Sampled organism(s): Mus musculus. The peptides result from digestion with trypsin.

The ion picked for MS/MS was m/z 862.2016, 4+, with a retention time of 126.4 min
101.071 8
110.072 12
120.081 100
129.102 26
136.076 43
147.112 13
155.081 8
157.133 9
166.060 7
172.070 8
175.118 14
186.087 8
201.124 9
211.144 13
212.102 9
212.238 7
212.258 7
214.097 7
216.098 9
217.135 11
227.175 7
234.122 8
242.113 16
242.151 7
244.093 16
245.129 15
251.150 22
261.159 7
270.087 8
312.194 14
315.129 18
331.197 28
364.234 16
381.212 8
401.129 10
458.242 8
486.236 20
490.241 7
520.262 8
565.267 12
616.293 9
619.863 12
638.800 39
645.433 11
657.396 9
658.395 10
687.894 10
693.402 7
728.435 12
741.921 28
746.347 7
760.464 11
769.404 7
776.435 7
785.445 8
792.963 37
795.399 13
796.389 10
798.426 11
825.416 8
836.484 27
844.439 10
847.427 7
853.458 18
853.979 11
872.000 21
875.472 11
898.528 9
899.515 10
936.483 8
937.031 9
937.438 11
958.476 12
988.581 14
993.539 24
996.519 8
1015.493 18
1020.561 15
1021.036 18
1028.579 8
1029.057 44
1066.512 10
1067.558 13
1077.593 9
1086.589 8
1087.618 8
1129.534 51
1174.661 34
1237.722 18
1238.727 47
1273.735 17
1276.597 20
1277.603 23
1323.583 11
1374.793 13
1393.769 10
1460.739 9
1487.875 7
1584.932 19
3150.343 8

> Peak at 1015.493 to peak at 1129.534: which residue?
The residue matching the gap of 114.041 is asparagine (N), residue mass 114.043.

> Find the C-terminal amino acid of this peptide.
K = lysine.

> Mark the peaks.
imm(Q) 101.071
imm(H) 110.072
imm(F) 120.081
y1-18 129.102
imm(Y) 136.076
y1 147.112
internal-GN 172.070
internal-AN 186.087
internal-TV 201.124
internal-PL 211.144
internal-QS 216.098
internal-LQ 242.151
internal-NE 244.093
b2 251.150
internal-FL 261.159
internal-PLT 312.194
internal-ANE 315.129
b3 364.234
b10^2+ 565.267
b11^2+ 638.800
y5 645.433
y12^2+ 687.894
y6 760.464
y14^2+ 792.963
b7 795.399
y15^2+ 836.484
y16^2+ 872.000
y7 875.472
b8 958.476
y8 988.581
y18^2+ 993.539
b9 1015.493
y19-17^2+ 1020.561
y19^2+ 1029.057
y9 1087.618
b10 1129.534
y10 1174.661
y11 1273.735
b11 1276.597
b11 M+1 1277.603
y12 1374.793
b13 1460.739
y13 1487.875
y14 1584.932

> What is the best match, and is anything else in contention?
LHLQSTDYGNFLANEASPLTVSVIDDKLKEK
How sure: confident, 99%
Also possible: none found

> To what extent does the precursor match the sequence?
Theoretical m/z = 862.2017, thus error = -0.1 ppm.

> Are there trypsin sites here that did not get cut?
The peptide has 2, after K27 and K29.